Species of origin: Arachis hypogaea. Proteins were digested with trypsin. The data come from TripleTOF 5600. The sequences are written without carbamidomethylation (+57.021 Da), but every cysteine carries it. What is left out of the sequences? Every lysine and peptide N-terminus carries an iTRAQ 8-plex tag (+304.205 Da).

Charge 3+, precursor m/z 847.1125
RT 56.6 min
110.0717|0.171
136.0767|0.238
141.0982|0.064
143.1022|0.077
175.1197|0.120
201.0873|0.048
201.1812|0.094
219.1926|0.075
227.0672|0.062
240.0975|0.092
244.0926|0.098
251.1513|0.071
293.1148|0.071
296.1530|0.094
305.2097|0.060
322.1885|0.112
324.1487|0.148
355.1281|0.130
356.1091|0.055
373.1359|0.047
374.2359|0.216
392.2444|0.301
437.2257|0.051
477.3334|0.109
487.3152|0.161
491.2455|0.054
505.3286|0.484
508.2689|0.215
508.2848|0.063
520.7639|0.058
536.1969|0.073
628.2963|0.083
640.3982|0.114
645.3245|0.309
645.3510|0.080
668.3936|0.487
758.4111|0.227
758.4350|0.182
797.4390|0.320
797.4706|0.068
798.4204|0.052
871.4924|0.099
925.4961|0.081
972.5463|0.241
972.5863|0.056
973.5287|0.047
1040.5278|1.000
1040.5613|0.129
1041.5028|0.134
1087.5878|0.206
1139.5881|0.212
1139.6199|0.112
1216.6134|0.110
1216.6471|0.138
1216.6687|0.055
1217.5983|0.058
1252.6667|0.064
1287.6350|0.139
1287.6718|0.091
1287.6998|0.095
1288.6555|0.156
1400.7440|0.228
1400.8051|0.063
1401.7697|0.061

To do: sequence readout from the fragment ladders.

Precursor at m/z 847.1125 and 3+, hence neutral mass 2538.316 Da.

With water plus a proton (19.018) as the starting point, the y ladder from the C-terminus reads:
y1 175.1197: +156.1019 = R
y2 322.1885: +147.0688 = F
y3 508.2689: +186.0804 = W
y4 645.3245: +137.0556 = H
y5 758.4111: +113.0866 = L/I
y6 871.4924: +113.0813 = L/I
y7 972.5463: +101.0539 = T
y8 1087.5878: +115.0415 = D
y9 1216.6134: +129.0256 = E
y10 1287.6350: +71.0216 = A
What is left from the last y ion to MH+: 1251.69 = an unresolved gap

The b ladder begins at 1.007 (a proton) and is read from the N-terminus:
b1 392.2444: +391.2371 = S with the terminal +304.21
b2 505.3286: +113.0842 = L/I
b3 668.3936: +163.0650 = Y
b4 797.4390: +129.0454 = E
b5 925.4961: +128.0571 = Q
b6 1040.5278: +115.0317 = D
b7 1139.5881: +99.0603 = V
b8 1252.6667: +113.0786 = L/I

The matching sequence is SLYEQDVLAEDTILHWFR, which has a calculated mass of 2538.306 Da. The masses do not tell L from I, so that choice is not read from the ladders.

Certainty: 0.99
Marked peaks: b6 at 1040.53, b3 at 668.39, b2 at 505.33, b4 at 797.44, y4 at 645.32, b1 at 392.24, y7 at 972.55, imm Y at 136.08, y11 at 1400.74, y5 at 758.41, y3 at 508.27, b7 at 1139.59, y8 at 1087.59, imm H at 110.07, b2-H2O at 487.32, internal HW at 324.15, y10 at 1287.64, internal EQD-H2O at 355.13, y1 at 175.12, a3 at 640.40, y2 at 322.19, y9 at 1216.61, a2 at 477.33, y6 at 871.49, internal QD at 244.09, internal HW-CO at 296.15, y4-NH3 at 628.30, b5 at 925.50, internal YEQD at 536.20, internal LH at 251.15, internal YE at 293.11, b8 at 1252.67, y3-NH3 at 491.25, internal AE at 201.09, internal EQD at 373.14